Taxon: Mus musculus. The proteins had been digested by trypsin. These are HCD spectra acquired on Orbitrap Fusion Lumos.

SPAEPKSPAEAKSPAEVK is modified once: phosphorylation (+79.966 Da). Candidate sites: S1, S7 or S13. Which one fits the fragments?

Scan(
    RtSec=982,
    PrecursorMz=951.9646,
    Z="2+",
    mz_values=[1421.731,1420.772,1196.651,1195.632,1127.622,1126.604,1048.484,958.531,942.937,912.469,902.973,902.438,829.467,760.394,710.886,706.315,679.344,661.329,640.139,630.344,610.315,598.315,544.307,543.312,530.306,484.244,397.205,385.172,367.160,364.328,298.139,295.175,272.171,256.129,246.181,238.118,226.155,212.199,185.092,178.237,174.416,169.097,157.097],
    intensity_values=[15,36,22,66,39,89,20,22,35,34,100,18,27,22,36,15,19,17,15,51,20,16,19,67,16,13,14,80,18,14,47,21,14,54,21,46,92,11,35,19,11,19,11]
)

For b2 at 185.092, b3 at 256.129 and b4 at 385.172, S7 gives a match and placement on S1 gives none. Ion(s) y6 at 630.344, y8 at 829.467 and y11 at 1126.604: match for S7, no match for S13. The modified residue is S7: SPAEPKS[Phospho]PAEAKSPAEVK.

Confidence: 0.99
Fragment annotation:
a2: 157.097
int. PA: 169.097
b2: 185.092
int. PK: 226.155
b3-H2O: 238.118
y2: 246.181
b3: 256.129
int. PAE: 298.139
b4-H2O: 367.160
b4: 385.172
int. PAEV: 397.205
y5: 543.312
y12-H3PO4++: 598.315
b6: 610.315
y6: 630.344
b7-H3PO4: 679.344
y14-H3PO4++: 710.886
y8: 829.467
p-H3PO4++: 902.973
y9: 958.531
y11: 1126.604
y12-H3PO4: 1195.632
y14-H3PO4: 1420.772